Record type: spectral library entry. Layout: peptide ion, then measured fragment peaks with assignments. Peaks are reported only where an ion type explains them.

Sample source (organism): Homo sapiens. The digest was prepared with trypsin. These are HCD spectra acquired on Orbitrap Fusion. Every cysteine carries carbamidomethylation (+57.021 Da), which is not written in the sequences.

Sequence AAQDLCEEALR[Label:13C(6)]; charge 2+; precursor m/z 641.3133
{143.081, 13} (b2)
{181.138, 17} (y1)
{494.303, 23} (y4)
{561.269, 40} (y9-H2O 2+)
{623.347, 41} (y5)
{783.383, 79} (y6)
{896.460, 60} (y7)
{1011.488, 100} (y8)
Certainty: 99%

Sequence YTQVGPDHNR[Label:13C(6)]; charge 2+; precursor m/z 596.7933
{136.075, 19} (Imm-Y)
{237.123, 9} (a2)
{247.108, 10} (b2-H2O)
{351.175, 10} (y6 2+)
{375.167, 17} (b3-H2O)
{393.174, 12} (b3)
{432.243, 27} (y3)
{455.729, 6} (y8-H2O 2+)
{456.227, 12} (y8-NH3 2+)
{515.266, 7} (y9 2+)
{547.267, 8} (y4)
{644.320, 21} (y5)
{701.342, 100} (y6)
{800.408, 56} (y7)
{911.450, 11} (y8-NH3)
{928.465, 15} (y8)
Certainty: 99%